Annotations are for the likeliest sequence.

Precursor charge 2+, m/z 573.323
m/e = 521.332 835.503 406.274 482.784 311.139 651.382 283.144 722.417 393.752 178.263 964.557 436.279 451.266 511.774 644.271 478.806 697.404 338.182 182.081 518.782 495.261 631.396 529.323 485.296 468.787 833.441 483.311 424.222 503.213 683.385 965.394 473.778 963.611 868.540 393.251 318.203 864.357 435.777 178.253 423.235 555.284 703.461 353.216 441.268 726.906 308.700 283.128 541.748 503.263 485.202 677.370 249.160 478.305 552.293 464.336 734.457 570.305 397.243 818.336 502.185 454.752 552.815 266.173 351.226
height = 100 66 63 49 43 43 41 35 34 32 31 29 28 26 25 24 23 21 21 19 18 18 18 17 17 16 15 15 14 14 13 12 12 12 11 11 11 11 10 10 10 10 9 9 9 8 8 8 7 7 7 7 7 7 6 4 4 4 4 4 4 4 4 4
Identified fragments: y1 182.081 | y2 338.182 | y3 451.266 | y5 651.382 | y6 722.417 | y7 835.503 | b2 311.139 | b3 424.222 | b4 495.261 | b8 964.557 | b8²⁺ 482.784 | b6-H2O 677.370 | b8-H2O²⁺ 473.778 | a2 283.144
Suggested sequence: YFLASILRY [confident]
PTMs: none
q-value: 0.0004
Organism: Homo sapiens
Precursor neutral mass: 1144.631 Da

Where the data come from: The sample was sourced from Homo sapiens. No protease was used to prepare these peptides. These are CID spectra acquired on Orbitrap Fusion Lumos.